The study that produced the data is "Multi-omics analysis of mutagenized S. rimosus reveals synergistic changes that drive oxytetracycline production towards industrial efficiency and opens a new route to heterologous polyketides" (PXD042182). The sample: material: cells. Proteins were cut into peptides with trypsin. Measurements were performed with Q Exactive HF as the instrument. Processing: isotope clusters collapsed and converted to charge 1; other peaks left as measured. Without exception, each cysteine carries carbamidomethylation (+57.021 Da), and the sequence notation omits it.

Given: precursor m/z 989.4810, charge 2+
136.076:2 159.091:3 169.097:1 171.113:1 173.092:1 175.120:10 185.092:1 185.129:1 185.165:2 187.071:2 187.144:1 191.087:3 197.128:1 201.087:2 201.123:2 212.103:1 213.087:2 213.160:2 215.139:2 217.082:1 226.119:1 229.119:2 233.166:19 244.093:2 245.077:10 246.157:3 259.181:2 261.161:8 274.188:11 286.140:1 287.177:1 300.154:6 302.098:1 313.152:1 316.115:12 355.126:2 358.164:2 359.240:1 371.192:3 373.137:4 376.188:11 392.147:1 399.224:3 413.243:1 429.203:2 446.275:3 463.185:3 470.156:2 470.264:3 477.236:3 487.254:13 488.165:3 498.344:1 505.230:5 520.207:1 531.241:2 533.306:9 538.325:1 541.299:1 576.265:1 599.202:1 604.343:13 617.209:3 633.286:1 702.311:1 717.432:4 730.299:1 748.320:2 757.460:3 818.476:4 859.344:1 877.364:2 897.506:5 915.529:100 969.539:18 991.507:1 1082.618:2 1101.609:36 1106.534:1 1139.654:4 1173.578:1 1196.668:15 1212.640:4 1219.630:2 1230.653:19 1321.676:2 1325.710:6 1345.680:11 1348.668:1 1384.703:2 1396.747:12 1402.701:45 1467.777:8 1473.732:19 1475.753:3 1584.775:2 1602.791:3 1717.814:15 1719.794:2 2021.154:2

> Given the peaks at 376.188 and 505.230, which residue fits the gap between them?
Delta = 129.042; match: glutamate (E) (residue mass 129.043).

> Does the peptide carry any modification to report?
Nope.

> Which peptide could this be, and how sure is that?
FIDEAGDEWPTLASSIAR [secure]

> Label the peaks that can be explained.
175.120 is y1, 246.157 is y2, 359.240 is y3, 446.275 is y4, 533.306 is y5, 604.343 is y6, 717.432 is y7, 818.476 is y8, 915.529 is y9, 1101.609 is y10, 1230.653 is y11, 1345.680 is y12, 1402.701 is y13, 1473.732 is y14, 1602.791 is y15, 1717.814 is y16, 261.161 is b2, 376.188 is b3, 505.230 is b4, 576.265 is b5, 633.286 is b6, 748.320 is b7, 877.364 is b8, 1212.640 is y11-H2O, 1384.703 is y13-H2O, 1584.775 is y15-H2O, 730.299 is b7-H2O, 859.344 is b8-H2O, 233.166 is a2, 477.236 is a4, 173.092 is int(EA-CO), 185.129 is int(LA), 187.144 is int(TL-CO), 197.128 is int(TL-H2O), 201.087 is int(EA), 201.123 is int(SI), 215.139 is int(TL), 217.082 is int(DE-CO), 229.119 is int(ID), 244.093 is int(AGD), 245.077 is int(DE), 302.098 is int(GDE), 316.115 is int(DEA), 358.164 is int(IDE), 373.137 is int(DEAG), 470.264 is int(PTLAS), 159.091 is W immonium

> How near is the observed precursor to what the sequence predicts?
Computed m/z 989.4813, giving -0.3 ppm error.